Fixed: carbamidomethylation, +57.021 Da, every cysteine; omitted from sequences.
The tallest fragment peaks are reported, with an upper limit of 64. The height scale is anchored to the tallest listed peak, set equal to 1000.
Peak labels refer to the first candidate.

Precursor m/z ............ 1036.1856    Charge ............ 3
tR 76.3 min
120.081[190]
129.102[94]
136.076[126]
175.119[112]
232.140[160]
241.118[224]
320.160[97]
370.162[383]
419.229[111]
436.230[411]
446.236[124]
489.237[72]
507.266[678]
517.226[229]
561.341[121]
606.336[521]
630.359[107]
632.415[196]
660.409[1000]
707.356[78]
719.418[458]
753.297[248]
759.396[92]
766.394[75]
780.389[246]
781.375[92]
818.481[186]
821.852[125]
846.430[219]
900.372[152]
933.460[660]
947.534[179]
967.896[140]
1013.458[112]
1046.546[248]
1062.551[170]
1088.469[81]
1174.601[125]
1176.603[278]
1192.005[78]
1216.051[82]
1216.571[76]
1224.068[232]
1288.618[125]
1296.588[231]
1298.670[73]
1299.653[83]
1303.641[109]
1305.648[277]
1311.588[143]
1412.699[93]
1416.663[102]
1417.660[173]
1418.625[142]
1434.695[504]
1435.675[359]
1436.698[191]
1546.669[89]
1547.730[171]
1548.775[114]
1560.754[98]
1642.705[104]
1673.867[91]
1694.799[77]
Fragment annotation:
175.119: y1 +R
232.140: y2 +G
436.230: y4 +GF
507.266: y5 +A
606.336: y6 +V
719.418: y7 +L
818.481: y8 +V
947.534: y9 +E
1062.551: y10 +D
1176.603: y11 +N
1305.648: y12 +E
1434.695: y13 +E
1224.068: y22++
561.341: b5
660.409: b6 +V
1298.670: b12
1412.699: b13 +N
780.389: b14++ +F
1288.618: y12-NH3
1416.663: y13-H2O
1417.660: y13-NH3
632.415: a6
320.160: internal TAF
419.229: internal TAFV
120.081: imm F
Putative peptide: KITAFVPND(-h2o)GCLNFIEENDEVLVAGFGR (prob. 0.80)
Precursor neutral mass: 3105.535 Da

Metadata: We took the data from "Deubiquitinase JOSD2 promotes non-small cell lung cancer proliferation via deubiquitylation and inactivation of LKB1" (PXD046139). Species: Homo sapiens. Sample details: material: cell lysate affinity pull-down. Enzyme: trypsin. MS instrument: Q Exactive Plus | fragmentation: HCD.